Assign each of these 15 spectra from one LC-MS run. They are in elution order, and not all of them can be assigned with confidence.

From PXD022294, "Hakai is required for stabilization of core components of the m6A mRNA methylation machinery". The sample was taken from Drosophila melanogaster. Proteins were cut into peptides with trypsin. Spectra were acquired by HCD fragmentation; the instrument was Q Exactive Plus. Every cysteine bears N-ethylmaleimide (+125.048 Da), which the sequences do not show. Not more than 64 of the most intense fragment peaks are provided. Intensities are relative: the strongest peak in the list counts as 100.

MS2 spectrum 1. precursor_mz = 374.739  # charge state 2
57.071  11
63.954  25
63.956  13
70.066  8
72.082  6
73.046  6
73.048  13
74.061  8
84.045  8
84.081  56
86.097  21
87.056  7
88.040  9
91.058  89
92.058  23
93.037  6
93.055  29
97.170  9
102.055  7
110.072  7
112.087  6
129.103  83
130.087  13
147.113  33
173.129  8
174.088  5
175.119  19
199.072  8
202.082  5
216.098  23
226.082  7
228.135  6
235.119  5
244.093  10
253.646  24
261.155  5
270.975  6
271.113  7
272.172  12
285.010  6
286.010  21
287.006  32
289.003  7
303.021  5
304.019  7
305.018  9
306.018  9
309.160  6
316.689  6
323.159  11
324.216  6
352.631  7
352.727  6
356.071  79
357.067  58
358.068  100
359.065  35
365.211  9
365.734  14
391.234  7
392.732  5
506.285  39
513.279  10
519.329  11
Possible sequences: unknown
Neutral mass: 747.463 Da

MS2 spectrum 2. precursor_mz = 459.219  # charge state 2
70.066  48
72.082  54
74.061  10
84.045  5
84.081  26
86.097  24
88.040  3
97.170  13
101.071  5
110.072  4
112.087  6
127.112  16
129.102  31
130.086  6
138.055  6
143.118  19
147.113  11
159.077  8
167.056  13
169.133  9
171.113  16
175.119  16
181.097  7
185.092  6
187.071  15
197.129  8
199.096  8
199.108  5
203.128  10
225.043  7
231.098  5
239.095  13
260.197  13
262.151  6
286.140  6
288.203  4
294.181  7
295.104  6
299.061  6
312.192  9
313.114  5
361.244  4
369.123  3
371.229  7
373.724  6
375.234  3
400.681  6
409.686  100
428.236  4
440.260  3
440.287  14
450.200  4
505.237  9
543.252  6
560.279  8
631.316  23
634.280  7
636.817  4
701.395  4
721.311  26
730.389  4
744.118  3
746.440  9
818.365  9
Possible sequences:
#1 VPSESNER, probability 0.85
Matched intensity: 40%
Bond coverage: 5 of 7
Neutral mass: 916.423 Da
Order taken from the database: S5-E7
Interpreted peaks: 175.119 y1 | 505.237 y4 | 634.280 y5 | 721.311 y6 | 818.365 y7 | 409.686 y7^2 | 197.129 b2 | 400.681 y7-18^2 | 169.133 a2 | 70.066 Imm-P | 72.082 Imm-V | 84.045 Imm-E-18 | 112.087 Imm-R-17

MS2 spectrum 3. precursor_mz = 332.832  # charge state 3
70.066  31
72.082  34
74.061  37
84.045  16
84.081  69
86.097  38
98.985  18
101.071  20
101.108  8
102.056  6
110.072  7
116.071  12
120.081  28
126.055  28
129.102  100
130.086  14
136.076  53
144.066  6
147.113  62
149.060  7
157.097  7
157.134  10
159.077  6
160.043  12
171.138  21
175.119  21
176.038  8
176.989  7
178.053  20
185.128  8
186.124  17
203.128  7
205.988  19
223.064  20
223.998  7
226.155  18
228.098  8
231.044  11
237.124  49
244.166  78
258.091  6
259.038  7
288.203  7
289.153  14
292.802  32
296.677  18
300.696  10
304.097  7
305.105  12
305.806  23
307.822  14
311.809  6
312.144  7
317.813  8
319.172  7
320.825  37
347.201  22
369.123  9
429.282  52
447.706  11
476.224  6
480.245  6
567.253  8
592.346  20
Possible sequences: unknown
Neutral mass: 995.474 Da

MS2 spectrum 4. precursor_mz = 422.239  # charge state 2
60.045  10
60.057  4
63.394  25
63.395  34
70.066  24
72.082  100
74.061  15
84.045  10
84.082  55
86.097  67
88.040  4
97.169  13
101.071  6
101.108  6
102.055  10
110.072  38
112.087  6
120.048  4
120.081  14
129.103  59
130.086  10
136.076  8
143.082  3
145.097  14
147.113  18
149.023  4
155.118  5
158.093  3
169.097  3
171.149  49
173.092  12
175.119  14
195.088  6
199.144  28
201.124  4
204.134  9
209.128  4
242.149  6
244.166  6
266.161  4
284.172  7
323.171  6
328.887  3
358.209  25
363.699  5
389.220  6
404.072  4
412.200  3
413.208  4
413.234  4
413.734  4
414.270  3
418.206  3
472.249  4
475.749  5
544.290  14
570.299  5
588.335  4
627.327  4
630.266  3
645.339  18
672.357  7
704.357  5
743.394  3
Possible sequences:
#1 VVTPYHK, probability 0.60
Neutral mass: 842.463 Da
Interpreted peaks: 147.113 y1 | 284.172 y2 | 544.290 y4 | 645.339 y5 | 323.171 y5^2 | 199.144 b2 | 129.103 y1-18 | 130.086 y1-17 | 266.161 y2-18 | 627.327 y5-18 | 363.699 y6-18^2 | 171.149 a2 | 413.234 precursor-18^2 | 70.066 Imm-P | 72.082 Imm-V | 74.061 Imm-T | 84.082 Imm-K-17 | 101.108 Imm-K | 110.072 Imm-H | 136.076 Imm-Y | 413.734 precursor-18^2+i

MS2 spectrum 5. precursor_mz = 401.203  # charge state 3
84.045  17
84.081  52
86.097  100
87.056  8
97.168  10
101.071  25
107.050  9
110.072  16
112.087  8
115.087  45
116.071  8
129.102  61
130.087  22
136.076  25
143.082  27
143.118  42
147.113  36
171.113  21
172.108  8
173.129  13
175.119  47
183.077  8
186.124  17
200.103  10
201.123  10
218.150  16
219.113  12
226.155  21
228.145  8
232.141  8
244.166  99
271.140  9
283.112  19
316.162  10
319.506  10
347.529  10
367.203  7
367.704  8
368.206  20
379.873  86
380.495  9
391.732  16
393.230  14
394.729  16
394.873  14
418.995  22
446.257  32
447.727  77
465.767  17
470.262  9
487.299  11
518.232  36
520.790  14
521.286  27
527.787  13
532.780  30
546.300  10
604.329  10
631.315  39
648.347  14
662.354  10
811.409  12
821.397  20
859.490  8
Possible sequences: none found
Neutral mass: 1200.587 Da

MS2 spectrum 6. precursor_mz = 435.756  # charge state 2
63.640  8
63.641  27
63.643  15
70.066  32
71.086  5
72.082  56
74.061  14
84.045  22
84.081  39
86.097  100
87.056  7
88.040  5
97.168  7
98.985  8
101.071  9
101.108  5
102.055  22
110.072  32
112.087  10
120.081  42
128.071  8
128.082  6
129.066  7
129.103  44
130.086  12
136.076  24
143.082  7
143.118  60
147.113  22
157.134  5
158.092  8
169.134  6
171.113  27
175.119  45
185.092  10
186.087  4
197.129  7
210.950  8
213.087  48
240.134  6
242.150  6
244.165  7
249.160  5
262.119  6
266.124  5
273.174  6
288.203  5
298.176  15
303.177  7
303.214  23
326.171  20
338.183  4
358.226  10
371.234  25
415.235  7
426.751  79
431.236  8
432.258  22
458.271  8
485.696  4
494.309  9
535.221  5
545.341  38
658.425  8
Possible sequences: none found
Neutral mass: 869.497 Da

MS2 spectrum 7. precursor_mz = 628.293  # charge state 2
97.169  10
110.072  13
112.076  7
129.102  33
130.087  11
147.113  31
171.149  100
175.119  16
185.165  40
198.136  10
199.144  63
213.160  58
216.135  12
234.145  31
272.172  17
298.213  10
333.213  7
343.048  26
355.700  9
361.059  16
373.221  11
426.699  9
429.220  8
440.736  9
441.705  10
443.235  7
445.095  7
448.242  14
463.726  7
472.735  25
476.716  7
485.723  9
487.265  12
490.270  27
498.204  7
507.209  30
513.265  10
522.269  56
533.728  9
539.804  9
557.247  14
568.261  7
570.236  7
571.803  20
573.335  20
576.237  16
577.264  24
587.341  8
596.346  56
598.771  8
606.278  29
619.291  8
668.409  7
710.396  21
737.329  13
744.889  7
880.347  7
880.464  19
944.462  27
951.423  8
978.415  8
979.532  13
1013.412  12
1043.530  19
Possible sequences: unknown
Neutral mass: 1254.571 Da
A peptide near this m/z would explain some peaks: LVVSM[Oxidation]HSLTPR, charge 2, m/z 628.34; its peaks: 175.119 y1 | 213.160 b2 | 272.172 y2 | 373.221 y3 | 573.335 y5 | 710.396 y6 | 944.462 y8 | 1043.530 y9

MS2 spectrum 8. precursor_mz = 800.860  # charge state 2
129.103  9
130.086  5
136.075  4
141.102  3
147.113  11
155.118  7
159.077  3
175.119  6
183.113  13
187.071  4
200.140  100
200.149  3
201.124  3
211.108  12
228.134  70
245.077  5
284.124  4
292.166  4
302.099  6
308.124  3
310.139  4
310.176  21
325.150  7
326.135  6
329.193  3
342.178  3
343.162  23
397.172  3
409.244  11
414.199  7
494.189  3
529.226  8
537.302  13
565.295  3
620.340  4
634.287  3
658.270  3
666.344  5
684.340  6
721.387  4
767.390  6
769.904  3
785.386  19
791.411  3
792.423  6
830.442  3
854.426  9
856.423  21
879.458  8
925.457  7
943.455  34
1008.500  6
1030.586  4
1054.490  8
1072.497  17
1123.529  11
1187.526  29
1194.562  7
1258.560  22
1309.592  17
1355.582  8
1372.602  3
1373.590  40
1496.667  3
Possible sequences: no reliable match
Neutral mass: 1599.705 Da
A peptide near this m/z would explain some peaks: M[Oxidation]KLLNDVGAGEDSEASTTTTTSR, charge 3, m/z 800.71; its peaks: 175.119 y1 | 565.295 y5 | 666.344 y6 | 767.390 y7 | 830.442 b7 | 854.426 y8 | 925.457 y9

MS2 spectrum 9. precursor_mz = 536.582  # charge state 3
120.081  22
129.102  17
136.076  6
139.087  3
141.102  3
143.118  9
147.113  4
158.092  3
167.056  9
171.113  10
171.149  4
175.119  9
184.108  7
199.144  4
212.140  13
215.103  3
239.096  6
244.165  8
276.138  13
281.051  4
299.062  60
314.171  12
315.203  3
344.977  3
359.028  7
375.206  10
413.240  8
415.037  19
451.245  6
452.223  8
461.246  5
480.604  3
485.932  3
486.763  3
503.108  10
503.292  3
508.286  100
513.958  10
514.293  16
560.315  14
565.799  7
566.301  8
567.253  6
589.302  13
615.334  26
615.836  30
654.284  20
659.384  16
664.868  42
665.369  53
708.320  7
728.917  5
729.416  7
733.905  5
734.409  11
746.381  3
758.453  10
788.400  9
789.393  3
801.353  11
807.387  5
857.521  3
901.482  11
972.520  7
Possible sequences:
#1 AEKESYVFSDYNR, probability 0.90
Matched intensity: 12%
Bond coverage: 6 of 12
Neutral mass: 1606.724 Da
Order taken from the database: A1-Y6, Y11-N12
Interpreted peaks: 175.119 y1 | 452.223 y3 | 567.253 y4 | 654.284 y5 | 801.353 y6 | 708.320 b6 | 807.387 b7 | 158.092 y1-17 | 120.081 Imm-F | 136.076 Imm-Y
Apparently also in the isolation window: M[Oxidation]KVVDLRNELQSR, charge 3, m/z 535.29; its peaks: 276.138 b2 | 375.206 b3 | 503.292 y4 | 589.302 b5 | 746.381 y6

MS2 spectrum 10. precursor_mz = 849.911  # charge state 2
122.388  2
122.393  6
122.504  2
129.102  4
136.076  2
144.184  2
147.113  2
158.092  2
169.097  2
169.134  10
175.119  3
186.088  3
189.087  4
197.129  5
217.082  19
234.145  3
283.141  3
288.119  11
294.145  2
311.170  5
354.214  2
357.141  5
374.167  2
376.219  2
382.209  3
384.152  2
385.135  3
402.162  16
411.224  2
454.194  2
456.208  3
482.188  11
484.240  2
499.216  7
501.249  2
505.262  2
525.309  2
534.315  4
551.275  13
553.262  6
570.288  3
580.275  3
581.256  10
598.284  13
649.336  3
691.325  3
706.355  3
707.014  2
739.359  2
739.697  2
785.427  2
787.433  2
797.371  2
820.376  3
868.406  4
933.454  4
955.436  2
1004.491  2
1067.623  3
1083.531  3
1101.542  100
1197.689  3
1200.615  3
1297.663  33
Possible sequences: no peptide assigned
Neutral mass: 1697.807 Da

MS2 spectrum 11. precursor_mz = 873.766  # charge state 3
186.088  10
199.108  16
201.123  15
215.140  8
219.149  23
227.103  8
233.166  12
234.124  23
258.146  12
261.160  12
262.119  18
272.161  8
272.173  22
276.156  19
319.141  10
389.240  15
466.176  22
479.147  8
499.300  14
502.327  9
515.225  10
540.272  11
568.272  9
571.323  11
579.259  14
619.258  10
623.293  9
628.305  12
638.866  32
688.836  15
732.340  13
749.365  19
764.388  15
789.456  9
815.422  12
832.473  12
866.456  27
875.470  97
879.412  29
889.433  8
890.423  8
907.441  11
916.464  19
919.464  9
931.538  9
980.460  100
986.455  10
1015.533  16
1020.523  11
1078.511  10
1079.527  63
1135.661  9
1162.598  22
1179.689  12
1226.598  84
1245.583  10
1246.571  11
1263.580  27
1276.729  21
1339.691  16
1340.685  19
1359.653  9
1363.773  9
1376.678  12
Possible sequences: unassigned
Neutral mass: 2618.276 Da

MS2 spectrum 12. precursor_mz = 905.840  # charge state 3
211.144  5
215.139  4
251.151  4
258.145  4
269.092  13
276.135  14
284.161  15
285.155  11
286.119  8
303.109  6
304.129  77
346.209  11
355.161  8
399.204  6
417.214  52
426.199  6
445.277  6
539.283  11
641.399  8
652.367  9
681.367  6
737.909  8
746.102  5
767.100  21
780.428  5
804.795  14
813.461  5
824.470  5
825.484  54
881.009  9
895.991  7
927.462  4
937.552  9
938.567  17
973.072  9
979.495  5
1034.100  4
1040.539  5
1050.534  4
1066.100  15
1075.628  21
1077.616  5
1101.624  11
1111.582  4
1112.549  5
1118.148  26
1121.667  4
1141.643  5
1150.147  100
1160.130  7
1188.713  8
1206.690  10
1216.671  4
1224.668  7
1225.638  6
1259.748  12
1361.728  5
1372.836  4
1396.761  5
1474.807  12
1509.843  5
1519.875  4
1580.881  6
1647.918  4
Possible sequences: unidentified
Neutral mass: 2714.498 Da

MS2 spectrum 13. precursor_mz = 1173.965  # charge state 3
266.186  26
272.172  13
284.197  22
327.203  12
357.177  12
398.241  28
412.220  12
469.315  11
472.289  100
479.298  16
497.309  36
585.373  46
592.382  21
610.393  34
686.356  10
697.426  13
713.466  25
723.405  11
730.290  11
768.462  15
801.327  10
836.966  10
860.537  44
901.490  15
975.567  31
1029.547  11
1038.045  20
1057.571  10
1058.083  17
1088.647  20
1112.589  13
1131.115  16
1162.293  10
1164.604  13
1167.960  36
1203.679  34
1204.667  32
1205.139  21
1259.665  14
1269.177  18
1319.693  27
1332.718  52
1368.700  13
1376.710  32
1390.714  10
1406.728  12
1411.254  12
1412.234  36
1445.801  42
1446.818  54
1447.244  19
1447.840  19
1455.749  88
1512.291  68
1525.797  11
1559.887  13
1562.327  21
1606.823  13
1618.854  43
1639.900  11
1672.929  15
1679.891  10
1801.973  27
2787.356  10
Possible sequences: no reliable match
Neutral mass: 3518.873 Da

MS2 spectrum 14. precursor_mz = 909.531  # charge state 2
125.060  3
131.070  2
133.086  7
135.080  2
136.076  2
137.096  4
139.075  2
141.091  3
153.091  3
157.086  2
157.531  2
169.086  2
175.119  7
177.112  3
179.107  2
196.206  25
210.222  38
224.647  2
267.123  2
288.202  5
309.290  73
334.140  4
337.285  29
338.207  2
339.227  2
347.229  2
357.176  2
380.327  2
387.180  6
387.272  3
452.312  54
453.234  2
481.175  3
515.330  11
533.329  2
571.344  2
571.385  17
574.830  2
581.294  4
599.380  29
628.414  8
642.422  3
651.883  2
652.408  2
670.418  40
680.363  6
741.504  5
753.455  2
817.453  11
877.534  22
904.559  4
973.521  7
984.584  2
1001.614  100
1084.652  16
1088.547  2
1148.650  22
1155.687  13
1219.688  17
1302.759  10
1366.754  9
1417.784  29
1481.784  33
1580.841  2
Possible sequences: no peptide assigned
Neutral mass: 1817.047 Da

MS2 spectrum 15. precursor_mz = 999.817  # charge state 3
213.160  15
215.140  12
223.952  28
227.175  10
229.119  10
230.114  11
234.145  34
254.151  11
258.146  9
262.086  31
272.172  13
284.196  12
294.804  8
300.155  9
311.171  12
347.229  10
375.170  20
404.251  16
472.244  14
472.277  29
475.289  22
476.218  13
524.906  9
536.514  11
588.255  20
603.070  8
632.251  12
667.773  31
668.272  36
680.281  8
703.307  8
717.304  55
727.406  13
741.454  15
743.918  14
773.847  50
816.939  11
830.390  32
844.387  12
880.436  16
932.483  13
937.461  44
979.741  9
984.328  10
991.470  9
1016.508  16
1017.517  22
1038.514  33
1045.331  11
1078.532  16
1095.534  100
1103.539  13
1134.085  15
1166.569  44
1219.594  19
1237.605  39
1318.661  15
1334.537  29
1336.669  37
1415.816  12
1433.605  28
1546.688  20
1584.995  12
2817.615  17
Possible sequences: no peptide assigned
Neutral mass: 2996.429 Da
A peptide near this m/z would explain some peaks: NM[Oxidation]ITGTSQADCAVLIVAAGTGEFEAGISK, charge 3, m/z 999.15; its peaks: 234.145 y2 | 262.086 b2 | 347.229 y3 | 375.170 b3 | 404.251 y4 | 475.289 y5 | 476.218 b4 | 880.436 y8 | 937.461 y9 | 1038.514 y10 | 1095.534 y11 | 1166.569 y12 | 1237.605 y13 | 1334.537 b12 | 1336.669 y14 | 1433.605 b13 | 1546.688 b14